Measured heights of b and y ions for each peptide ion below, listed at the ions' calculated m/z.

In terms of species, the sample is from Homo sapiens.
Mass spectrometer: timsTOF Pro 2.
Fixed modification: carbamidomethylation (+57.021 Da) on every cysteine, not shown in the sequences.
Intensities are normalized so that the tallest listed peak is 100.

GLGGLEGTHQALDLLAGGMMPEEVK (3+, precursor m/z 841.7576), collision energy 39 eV
375.224 92 y3
398.240 60 b5
524.744 45 y10 2+
581.286 50 y11 2+
601.319 45 y5
625.312 51 b13 2+
681.854 30 b14 2+
685.352 45 b8
732.360 60 y6
738.396 36 b15 2+
773.915 38 b16 2+
822.410 57 b9
851.431 37 y16 2+
863.400 64 y7
920.422 33 y8
950.469 37 b10
977.443 84 y9
1021.506 35 b11
1048.480 100 y10
1134.590 36 b12
1161.564 22 y11
1177.080 30 y23 2+
1249.617 62 b13
1274.648 13 y12
1362.701 25 b14
1389.675 33 y13
1475.785 38 b15

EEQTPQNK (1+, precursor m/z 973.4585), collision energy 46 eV
486.267 100 y4
587.315 35 y5
713.310 48 b6
715.373 71 y6
827.353 61 b7

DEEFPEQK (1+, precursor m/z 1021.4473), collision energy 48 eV
501.267 59 y4
521.188 62 b4
618.241 100 b5
648.335 41 y5
777.378 35 y6
875.342 57 b7
906.420 63 y7

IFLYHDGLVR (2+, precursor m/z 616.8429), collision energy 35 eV
261.160 45 b2
846.414 5 b7
859.442 100 y7
959.499 36 b8
972.526 59 y8
1058.567 26 b9

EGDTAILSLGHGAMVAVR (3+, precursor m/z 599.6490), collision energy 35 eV
345.224 36 y3
403.146 25 b4
420.729 70 y8 2+
444.293 34 y4
449.240 55 y9 2+
505.782 85 y10 2+
549.298 82 y11 2+
575.333 40 y5
605.840 100 y12 2+
646.370 24 y6
662.382 48 y13 2+
697.900 40 y14 2+
703.392 28 y7
840.451 47 y8
897.472 50 y9
1010.556 5 y10
1097.588 18 y11
1210.672 14 y12

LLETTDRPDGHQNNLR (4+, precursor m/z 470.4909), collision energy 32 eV
288.203 16 y2
356.218 18 b3
402.246 26 y3
419.718 25 y7 2+
477.231 30 y8 2+
516.289 44 y4
525.757 26 y9 2+
603.808 31 y10 2+
644.347 100 y5
661.321 40 y11 2+
682.334 17 b12 2+
711.845 4 y12 2+
762.369 53 y13 2+
781.406 27 y6
826.890 48 y14 2+
838.428 50 y7
953.455 20 y8
1050.508 17 y9
1235.601 26 b11

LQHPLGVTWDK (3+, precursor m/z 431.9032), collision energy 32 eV
379.209 100 b3
448.219 43 y3
549.267 58 y4
648.335 54 y5
705.357 88 y6
818.441 85 y7
915.493 65 y8